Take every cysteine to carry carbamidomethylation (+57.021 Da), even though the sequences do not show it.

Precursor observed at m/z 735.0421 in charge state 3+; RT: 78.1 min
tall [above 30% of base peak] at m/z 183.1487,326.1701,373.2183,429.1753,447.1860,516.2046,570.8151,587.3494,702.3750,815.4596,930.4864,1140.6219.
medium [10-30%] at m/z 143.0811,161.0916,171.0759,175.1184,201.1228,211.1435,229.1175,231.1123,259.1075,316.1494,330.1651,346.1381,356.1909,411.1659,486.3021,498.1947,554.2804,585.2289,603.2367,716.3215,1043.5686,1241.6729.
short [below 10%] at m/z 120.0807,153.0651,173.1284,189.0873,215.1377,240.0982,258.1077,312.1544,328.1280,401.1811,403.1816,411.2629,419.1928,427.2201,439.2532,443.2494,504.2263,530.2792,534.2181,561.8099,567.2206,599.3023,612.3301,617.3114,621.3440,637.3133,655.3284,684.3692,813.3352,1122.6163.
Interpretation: [Gln->pyro-Glu]-QFSTSSIDLTPLDIDTLPTR
Posterior probability: 0.99
Calculated monoisotopic mass: 2202.1056 Da | Mass error: -0.5 ppm | Intensity explained: 87% | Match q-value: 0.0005 | Measured neutral mass: 2202.104 Da
Peak identities: y10 (1140.6219), y6 (702.3750), y8 (930.4864), y5 (587.3494), int PLD (326.1701), y3 (373.2183), b4-18 (429.1753), y7 (815.4596), y10^2 (570.8151), int PL-28 (183.1487), b5-18 (516.2046), b4 (447.1860), int ST-18 (171.0759), y9 (1043.5686), int SI (201.1228), int ID (229.1175), y4 (486.3021), int PL (211.1435), a2 (231.1123), b3 (346.1381), int PLDID (554.2804), int SID (316.1494), int DLT (330.1651), y3-17 (356.1909), y1 (175.1184), y11 (1241.6729), b6-18 (603.2367), b2 (259.1075), b7-18 (716.3215), int ST-28 (161.0916), int SSID (403.1816), b3-18 (328.1280), int SI-28 (173.1284), y10-18 (1122.6163), int DLT-18 (312.1544), int DLTP (427.2201), int PLDI (439.2532), int PLDIDT (655.3284), b5 (534.2181), int LT (215.1377), F immonium (120.0807), y10-18^2 (561.8099), y6-18 (684.3692), int ST (189.0873), y11^2 (621.3440), a4 (419.1928), int IDLT (443.2494), y11-18^2 (612.3301)

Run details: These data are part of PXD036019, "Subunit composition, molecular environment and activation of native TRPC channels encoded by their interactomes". Species listed for the study: Mus musculus and Rattus norvegicus. Sample conditions: material: brain plasma membrane-enriched fraction; genotype: TRPC1 knockout; treatment: affinity purification with anti-TRPC1 antibodies (1A+1B); extract: solubilised in ComplexioLyte CL-91. Protein cleavage by trypsin.